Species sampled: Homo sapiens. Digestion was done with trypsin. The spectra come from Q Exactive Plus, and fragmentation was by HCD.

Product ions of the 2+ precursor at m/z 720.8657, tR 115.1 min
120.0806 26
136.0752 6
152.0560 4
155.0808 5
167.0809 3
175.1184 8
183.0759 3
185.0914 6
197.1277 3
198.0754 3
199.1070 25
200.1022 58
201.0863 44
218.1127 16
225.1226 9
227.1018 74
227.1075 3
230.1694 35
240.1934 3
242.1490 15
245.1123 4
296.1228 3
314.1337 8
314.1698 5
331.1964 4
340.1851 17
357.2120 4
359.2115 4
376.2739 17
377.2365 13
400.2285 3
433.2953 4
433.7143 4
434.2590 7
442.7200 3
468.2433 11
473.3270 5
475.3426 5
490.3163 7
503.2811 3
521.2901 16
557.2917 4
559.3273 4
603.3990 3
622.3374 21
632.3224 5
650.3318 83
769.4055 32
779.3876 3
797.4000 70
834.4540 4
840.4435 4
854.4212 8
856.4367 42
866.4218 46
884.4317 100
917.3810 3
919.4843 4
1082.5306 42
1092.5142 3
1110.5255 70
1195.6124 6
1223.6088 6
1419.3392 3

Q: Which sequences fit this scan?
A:
* (tmt)-FGSEFSPELQA (99%)

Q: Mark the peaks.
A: 218.1127 is y2, 331.1964 is y3, 557.2917 is y5, 377.2365 is b1, 434.2590 is b2, 521.2901 is b3, 650.3318 is b4, 797.4000 is b5, 884.4317 is b6, 1110.5255 is b8, 1223.6088 is b9, 200.1022 is y2-18, 201.0863 is y2-17, 314.1698 is y3-17, 503.2811 is b3-18, 632.3224 is b4-18, 779.3876 is b5-18, 866.4218 is b6-18, 1092.5142 is b8-18, 622.3374 is a4, 769.4055 is a5, 856.4367 is a6, 1082.5306 is a8, 1195.6124 is a9, 167.0809 is int SP-18, 185.0914 is int SP, 199.1070 is int PE-28, 227.1018 is int PE, 242.1490 is int LQ, 296.1228 is int SPE-18, 314.1337 is int SPE, 340.1851 is int PEL, 468.2433 is int PELQ, 120.0806 is F immonium, 230.1694 is whole tag

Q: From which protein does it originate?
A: Hemoglobin fetal subunit beta (P02081, Bos taurus), residues 117 to 127.

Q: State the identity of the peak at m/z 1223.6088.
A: m/z 1223.6088: b9, the first 9 residues (FGSEFSPEL), charge 1+.